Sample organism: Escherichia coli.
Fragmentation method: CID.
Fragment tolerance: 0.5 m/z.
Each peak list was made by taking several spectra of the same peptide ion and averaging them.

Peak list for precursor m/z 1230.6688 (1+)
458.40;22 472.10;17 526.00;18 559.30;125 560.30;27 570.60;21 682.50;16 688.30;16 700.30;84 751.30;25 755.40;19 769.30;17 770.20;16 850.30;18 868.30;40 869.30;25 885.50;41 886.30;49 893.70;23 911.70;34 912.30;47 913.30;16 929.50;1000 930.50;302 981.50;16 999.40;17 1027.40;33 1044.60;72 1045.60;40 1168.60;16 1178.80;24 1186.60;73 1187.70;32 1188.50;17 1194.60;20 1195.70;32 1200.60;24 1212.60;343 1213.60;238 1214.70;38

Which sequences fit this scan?
VSDLQETLIGR - secure, 99%

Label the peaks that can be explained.
559.30 (y5), 560.30 (y5 M+1), 929.50 (y8), 930.50 (y8 M+1), 1212.60 (precursor-18)

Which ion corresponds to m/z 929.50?
The peak at m/z 929.50 is y8: the last 8 residues (LQETLIGR), charge 1+.